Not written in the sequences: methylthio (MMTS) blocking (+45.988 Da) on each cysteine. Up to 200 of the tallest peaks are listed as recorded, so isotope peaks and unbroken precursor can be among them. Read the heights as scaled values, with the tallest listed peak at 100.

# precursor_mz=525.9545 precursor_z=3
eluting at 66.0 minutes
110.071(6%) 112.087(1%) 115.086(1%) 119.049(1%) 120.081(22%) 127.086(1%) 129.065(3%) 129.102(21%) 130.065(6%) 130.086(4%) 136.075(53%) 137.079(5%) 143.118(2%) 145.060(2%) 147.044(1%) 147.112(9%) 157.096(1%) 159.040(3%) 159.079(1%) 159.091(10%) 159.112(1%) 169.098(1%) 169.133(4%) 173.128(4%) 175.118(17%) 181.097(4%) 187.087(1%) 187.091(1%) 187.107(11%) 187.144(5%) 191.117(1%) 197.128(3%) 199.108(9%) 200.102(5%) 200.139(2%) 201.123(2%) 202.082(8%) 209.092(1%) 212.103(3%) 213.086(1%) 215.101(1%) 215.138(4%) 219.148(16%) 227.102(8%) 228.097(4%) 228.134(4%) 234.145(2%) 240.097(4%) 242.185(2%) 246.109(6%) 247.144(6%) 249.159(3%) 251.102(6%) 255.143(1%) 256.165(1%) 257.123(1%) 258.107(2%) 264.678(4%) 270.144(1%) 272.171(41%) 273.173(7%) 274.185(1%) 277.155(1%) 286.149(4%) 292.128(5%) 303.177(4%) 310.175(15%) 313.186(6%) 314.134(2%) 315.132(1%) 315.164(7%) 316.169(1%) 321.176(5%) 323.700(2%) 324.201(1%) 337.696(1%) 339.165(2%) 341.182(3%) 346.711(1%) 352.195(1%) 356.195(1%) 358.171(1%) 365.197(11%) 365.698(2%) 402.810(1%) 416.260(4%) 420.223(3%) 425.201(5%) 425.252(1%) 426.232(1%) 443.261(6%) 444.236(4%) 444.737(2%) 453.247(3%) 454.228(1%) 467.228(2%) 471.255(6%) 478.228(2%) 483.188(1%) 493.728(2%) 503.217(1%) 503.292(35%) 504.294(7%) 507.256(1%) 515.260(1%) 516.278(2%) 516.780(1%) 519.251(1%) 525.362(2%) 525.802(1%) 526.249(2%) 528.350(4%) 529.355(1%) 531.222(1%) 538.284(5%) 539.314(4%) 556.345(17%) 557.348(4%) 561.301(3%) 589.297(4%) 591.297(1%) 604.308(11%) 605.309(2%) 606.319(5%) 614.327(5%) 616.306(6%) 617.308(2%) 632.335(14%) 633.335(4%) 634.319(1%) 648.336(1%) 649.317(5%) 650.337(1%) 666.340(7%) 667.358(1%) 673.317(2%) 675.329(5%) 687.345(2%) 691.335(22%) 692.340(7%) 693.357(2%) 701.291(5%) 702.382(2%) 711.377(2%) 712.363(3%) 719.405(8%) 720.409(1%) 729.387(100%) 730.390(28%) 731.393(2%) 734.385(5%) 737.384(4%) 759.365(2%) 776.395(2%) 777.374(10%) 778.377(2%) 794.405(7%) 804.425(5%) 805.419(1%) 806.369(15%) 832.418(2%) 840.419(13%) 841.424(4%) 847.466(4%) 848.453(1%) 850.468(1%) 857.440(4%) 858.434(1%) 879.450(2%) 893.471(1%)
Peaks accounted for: y1 +R = 175.118, y2 +Q = 303.177, y3 +L = 416.260, y4 +S = 503.292, y5 +E = 632.335, y6 +P = 729.387, y6^2+ = 365.197, y7 +Q = 857.440, b2 +LK = 242.185, b4 +SN = 443.261, b5 +I = 556.345, b6 +Y = 719.405, b7 +Q = 847.466, y2-NH3 = 286.149, y5-H2O = 614.327, y6-H2O = 711.377, y6-NH3 = 712.363, y6-H2O^2+ = 356.195, y7-NH3 = 840.419, y7-H2O^2+ = 420.223, b4-H2O = 425.252, b4-NH3 = 426.232, b5-NH3 = 539.314, b6-NH3 = 702.382, a5 = 528.350, int(SL-CO) = 173.128, int(PE-CO) = 199.108, int(NI-CO) = 200.139, int(SL) = 201.123, int(SN) = 202.082, int(PE-H2O) = 209.092, int(PE) = 227.102, int(NI) = 228.134, int(IY-CO) = 249.159, int(IY) = 277.155, int(YQ) = 292.128, int(PES) = 314.134, int(SNI) = 315.164, int(SNIY) = 478.228, int(NIYQ) = 519.251, imm(R-NH3) = 112.087, imm(Y) = 136.075, imm(Y) isotope = 137.079, int(SNI) isotope = 316.169, y6^2+ isotope = 365.698, y4 isotope = 504.294, a5 isotope = 529.355, b5 isotope = 557.348, y5 isotope = 633.335, b6 isotope = 720.409, y6 isotope = 730.390, y6 2nd isotope = 731.393, y7-NH3 isotope = 841.424
First choice: LKSNIYQPESLQR
Reliability: 99%
PTMs: none; Monoisotopic mass: 1574.8417 Da; Precursor mass error: +0.0 ppm; Explained intensity: 48%; Bond coverage: 10 of 12; From protein: Arrestin-related trafficking adapter 3 (ALY2, P47029); Residues: 630-642; Observed mass: 1574.842 Da; Stretches of unproven order: L1-K2, S3-N4

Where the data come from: Sample species: Saccharomyces cerevisiae. Sample details: material: whole cell lysate, affinity pulldown eluate; medium: YPD; time: mid-exponential phase. Proteins were digested with trypsin. Spectra from Q Exactive.